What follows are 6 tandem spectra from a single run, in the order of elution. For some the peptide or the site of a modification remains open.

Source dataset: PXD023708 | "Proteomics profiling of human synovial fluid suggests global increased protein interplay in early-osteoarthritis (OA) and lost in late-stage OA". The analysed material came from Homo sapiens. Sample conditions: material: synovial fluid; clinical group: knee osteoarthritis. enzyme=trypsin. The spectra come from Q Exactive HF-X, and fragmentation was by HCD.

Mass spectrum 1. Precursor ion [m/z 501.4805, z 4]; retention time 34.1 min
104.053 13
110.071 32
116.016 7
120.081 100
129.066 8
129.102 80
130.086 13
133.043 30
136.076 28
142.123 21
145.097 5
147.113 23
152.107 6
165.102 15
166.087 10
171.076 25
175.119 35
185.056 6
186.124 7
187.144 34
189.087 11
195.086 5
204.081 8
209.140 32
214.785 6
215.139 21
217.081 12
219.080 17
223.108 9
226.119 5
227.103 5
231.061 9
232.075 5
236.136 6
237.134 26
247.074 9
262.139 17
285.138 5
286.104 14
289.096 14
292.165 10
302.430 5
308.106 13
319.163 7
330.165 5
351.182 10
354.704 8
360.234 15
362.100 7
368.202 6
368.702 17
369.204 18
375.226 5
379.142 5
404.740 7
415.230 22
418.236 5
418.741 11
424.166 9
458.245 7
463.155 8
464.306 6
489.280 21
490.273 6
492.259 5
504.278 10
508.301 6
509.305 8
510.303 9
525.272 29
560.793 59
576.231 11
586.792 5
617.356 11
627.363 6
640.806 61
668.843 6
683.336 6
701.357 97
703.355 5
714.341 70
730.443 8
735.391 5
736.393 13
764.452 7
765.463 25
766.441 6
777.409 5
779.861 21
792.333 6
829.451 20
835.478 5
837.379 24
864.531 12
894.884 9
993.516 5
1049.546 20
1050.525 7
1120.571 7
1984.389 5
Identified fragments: 175.119: y1 | 360.234: y3 | 489.280: y4 | 701.357: y6 | 351.182: y6++ | 829.451: y7 | 415.230: y7++ | 1049.546: y9 | 525.272: y9++ | 1120.571: y10 | 560.793: y10++ | 640.806: y11++ | 714.341: y12++ | 779.861: y13++ | 837.379: y14++ | 894.884: y15++ | 215.139: b2 | 330.165: b3 | 576.231: b5 | 236.136: y4-H2O++ | 187.144: a2 | 129.066: internal AG | 186.124: internal GK | 189.087: internal TD-CO | 204.081: internal C[Carbamidomethyl]A-CO | 217.081: internal TD | 219.080: internal N[Deamidated]M-CO | 231.061: internal DN[Deamidated] | 232.075: internal C[Carbamidomethyl]A | 247.074: internal N[Deamidated]M | 289.096: internal C[Carbamidomethyl]AG | 292.165: internal YK | 308.106: internal FC[Carbamidomethyl] | 362.100: internal DN[Deamidated]M | 379.142: internal FC[Carbamidomethyl]A | 104.053: Imm-M | 120.081: Imm-F | 133.043: Imm-C(cam) | 136.076: Imm-Y
Peptide call: ITDN[Deamidated]MFC[Carbamidomethyl]AGYKPDEGKR [very strong, 98%]
Elemental formula: C85H131N23O29S2
Calculated mass: 2001.8924 Da
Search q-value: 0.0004
Organism: Homo sapiens

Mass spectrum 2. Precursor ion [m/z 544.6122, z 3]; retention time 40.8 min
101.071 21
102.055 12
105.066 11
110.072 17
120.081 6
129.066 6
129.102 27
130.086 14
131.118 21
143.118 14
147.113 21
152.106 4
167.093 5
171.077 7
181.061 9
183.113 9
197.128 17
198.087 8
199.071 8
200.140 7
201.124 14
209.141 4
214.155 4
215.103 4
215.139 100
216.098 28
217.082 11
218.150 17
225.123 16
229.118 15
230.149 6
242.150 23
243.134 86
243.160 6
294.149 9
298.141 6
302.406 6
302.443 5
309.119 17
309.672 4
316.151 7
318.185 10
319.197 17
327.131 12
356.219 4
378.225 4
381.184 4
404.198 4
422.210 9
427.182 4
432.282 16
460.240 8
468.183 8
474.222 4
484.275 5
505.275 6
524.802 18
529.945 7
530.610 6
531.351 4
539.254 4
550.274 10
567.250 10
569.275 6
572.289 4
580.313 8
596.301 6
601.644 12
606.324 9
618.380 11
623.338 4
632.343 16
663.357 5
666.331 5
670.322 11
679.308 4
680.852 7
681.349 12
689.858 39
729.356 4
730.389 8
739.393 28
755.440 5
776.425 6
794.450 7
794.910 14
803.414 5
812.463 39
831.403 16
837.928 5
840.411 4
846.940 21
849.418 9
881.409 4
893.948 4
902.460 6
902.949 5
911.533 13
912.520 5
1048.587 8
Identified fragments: 147.113: y1 | 294.149: y2 | 569.275: y4 | 670.322: y5 | 422.210: b3 | 550.274: b4 | 663.357: b5 | 849.418: b7 | 129.102: y1-H2O | 130.086: y1-NH3 | 230.149: y2-CH4SO | 505.275: y4-CH4SO | 606.324: y5-CH4SO | 776.425: y7-CH4SO | 404.198: b3-H2O | 831.403: b7-H2O | 200.140: a2 | 101.071: Imm-Q | 102.055: Imm-E | 110.072: Imm-H | 120.081: Imm-F
Peptide call: LNH[Carbamidomethyl]QLEGLTFQM[Oxidation]K [very weak, 30%]; else [Carbamidomethyl]-LNHQLEGLTFQM[Oxidation]K [very weak, 10%]

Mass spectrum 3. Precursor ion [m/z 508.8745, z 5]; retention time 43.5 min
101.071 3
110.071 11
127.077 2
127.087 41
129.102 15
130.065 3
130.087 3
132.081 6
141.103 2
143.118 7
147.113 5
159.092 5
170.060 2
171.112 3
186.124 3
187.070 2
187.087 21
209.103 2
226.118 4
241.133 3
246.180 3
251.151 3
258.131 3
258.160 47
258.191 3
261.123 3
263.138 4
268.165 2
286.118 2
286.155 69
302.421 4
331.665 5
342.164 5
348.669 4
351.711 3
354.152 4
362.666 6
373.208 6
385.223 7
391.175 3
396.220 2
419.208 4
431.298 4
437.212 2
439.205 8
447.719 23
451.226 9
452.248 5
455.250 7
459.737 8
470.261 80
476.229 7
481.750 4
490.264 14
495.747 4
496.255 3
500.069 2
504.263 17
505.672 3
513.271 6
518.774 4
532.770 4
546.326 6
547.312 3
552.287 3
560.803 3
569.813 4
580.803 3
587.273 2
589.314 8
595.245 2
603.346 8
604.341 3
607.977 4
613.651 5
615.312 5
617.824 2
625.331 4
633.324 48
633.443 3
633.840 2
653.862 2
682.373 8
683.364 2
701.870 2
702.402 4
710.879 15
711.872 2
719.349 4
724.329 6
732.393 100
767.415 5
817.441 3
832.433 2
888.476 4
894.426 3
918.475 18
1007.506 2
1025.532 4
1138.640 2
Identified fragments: 147.113: y1 | 246.180: y2 | 431.298: y3 | 546.326: y4 | 603.346: y5 | 351.711: y6++ | 817.441: y7 | 888.476: y8 | 1025.532: y9 | 513.271: y9++ | 569.813: y10++ | 633.840: y11++ | 682.373: y12++ | 455.250: y12+++ | 710.879: y13++ | 767.415: y14++ | 587.273: b5 | 724.329: b6 | 362.666: b6++ | 419.208: b7++ | 894.426: b8 | 447.719: b8++ | 1007.506: b9 | 504.263: b9++ | 560.803: b10++ | 589.314: b11++ | 701.870: b13++ | 613.651: b17+++ | 129.102: y1-H2O | 130.087: y1-NH3 | 625.331: y11-NH3++ | 354.152: b6-NH3++ | 439.205: b8-NH3++ | 495.747: b9-NH3++ | 552.287: b10-NH3++ | 580.803: b11-NH3++ | 268.165: internal LGP | 437.212: internal EHLG | 101.071: Imm-Q | 110.071: Imm-H
Peptide call: KAEEEHLGILGPQLHADVGDK[Carbamidomethyl]VK [strong, 90%]
Elemental formula: C111H182N32O36
Calculated mass: 2539.3395 Da
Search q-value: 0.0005
Organism: Homo sapiens

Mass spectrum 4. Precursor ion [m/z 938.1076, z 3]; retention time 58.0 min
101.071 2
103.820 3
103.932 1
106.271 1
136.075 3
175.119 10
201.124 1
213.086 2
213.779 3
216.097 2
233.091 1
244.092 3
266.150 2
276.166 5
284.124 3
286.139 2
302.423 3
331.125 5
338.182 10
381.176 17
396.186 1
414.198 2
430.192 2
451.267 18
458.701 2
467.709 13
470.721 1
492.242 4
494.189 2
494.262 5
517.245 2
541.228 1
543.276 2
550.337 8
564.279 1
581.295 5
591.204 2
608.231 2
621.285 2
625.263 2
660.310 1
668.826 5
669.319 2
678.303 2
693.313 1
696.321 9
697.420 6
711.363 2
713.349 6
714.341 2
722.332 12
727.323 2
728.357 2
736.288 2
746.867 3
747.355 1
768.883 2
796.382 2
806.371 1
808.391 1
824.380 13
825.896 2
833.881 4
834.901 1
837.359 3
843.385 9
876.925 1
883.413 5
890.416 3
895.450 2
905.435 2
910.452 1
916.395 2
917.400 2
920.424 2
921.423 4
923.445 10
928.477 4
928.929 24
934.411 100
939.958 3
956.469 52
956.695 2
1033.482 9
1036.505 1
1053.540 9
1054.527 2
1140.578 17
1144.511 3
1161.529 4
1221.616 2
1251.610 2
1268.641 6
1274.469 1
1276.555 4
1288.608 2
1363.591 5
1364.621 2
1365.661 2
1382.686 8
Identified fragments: 175.119: y1 | 276.166: y2 | 492.242: y4 | 621.285: y5 | 722.332: y6 | 837.359: y7 | 934.411: y8 | 467.709: y8++ | 1033.482: y9 | 517.245: y9++ | 1161.529: y10 | 1276.555: y11 | 1363.591: y12 | 928.929: y17++ | 286.139: b3 | 414.198: b4 | 728.357: b6 | 843.385: b7 | 956.469: b8 | 1221.616: b11 | 668.826: b12++ | 768.883: b14++ | 890.416: b16++ | 939.958: b17++ | 916.395: y8-H2O | 458.701: y8-H2O++ | 1144.511: y10-NH3 | 920.424: y17-NH3++ | 396.186: b4-H2O | 581.295: b5-H2O | 1036.505: b9-NH3 | 660.310: b12-NH3++ | 928.477: a8 | 201.124: internal LS | 213.086: internal PD | 216.097: internal DQ-CO | 244.092: internal DQ | 266.150: internal PPA | 284.124: internal PAD | 331.125: internal SDQ | 381.176: internal PPAD | 430.192: internal K[Carbamidomethyl]ED | 494.262: internal PPADL | 543.276: internal K[Carbamidomethyl]EDI | 101.071: Imm-Q | 917.400: y8-H2O isotope
Peptide call: EGVQK[Carbamidomethyl]EDIPPADLSDQVPDTESETR [moderate, 70%]

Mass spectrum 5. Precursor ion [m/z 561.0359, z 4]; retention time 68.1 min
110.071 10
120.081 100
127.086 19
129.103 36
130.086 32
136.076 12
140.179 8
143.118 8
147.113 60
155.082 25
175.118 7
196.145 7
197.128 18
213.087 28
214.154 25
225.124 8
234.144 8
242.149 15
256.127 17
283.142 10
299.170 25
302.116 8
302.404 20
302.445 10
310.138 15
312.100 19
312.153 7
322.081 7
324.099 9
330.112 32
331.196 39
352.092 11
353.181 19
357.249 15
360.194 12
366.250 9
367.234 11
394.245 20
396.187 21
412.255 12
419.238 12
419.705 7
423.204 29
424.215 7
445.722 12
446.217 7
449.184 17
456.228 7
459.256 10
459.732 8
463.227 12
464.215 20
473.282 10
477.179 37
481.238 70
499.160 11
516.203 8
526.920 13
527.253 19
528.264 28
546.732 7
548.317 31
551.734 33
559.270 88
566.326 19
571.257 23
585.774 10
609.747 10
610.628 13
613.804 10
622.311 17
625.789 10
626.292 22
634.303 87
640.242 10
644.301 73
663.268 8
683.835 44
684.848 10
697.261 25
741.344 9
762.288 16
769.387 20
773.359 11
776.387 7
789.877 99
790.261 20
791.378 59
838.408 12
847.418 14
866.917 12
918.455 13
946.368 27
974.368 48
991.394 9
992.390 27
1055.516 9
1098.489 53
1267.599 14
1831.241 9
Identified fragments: 175.118: y1 | 419.238: y3 | 776.387: y5 | 847.418: y6 | 424.215: y6++ | 283.142: y6+++ | 918.455: y7 | 459.732: y7++ | 1055.516: y8 | 528.264: y8++ | 585.774: y9++ | 1267.599: y10 | 634.303: y10++ | 423.204: y10+++ | 683.835: y11++ | 456.228: y11+++ | 741.344: y12++ | 789.877: y13++ | 526.920: y13+++ | 838.408: y14++ | 559.270: y14+++ | 866.917: y15++ | 610.628: y16+++ | 242.149: b2 | 299.170: b3 | 412.255: b4 | 566.326: b6 | 625.789: y10-NH3++ | 225.124: b2-NH3 | 394.245: b4-H2O | 548.317: b6-H2O | 214.154: a2 | 310.138: internal PPD | 312.153: internal PDV | 464.215: internal PGPPD | 110.071: Imm-H | 120.081: Imm-F | 136.076: Imm-Y | 527.253: y13+++ isotope
Peptide call: QLGLPGPPDVPDHAAYH[Carbamidomethyl]PFR [moderate, 75%]

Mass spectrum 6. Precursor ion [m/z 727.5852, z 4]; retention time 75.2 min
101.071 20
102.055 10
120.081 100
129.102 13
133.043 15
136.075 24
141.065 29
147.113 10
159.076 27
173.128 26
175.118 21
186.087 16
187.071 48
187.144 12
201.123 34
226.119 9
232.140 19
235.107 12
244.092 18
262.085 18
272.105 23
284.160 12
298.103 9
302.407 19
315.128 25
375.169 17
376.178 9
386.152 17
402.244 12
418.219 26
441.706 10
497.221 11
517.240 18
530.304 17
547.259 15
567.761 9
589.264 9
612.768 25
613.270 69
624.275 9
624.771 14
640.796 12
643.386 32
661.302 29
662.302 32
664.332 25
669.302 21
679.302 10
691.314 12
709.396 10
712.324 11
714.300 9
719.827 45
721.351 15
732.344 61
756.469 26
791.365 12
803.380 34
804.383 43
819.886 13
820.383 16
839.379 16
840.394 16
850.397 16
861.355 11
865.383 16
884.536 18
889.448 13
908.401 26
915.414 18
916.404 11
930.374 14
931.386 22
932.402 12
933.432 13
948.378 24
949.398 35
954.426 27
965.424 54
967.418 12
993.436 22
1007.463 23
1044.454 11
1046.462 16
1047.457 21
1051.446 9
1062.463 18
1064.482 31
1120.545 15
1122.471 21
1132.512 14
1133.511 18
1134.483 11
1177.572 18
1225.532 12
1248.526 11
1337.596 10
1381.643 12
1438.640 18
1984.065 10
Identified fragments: 147.113: y1 | 232.140: y3++ | 721.351: y5 | 850.397: y6 | 965.424: y7 | 1064.482: y8 | 1177.572: y9 | 1337.596: y10 | 669.302: y10++ | 1438.640: y11 | 719.827: y11++ | 819.886: y13++ | 187.071: b2 | 865.383: b9 | 993.436: b10 | 497.221: b10++ | 1122.471: b11 | 129.102: y1-H2O | 1046.462: y8-H2O | 1047.457: y8-NH3 | 661.302: b7-H2O | 662.302: b7-NH3 | 159.076: a2 | 244.092: internal GEG | 315.128: internal EGQ | 375.169: internal ITC[Carbamidomethyl] | 101.071: Imm-Q | 102.055: Imm-E | 120.081: Imm-F | 133.043: Imm-C(cam) | 820.383: y13++ isotope
Peptide call: ADVQAHGEGQEFSITC[Carbamidomethyl]LVDEEEMK[Carbamidomethyl]K [weak, 50%]; else ADVQAHGEGQEFSITC[Carbamidomethyl]LVDEEEM[Carbamidomethyl]KK [very weak, 10%]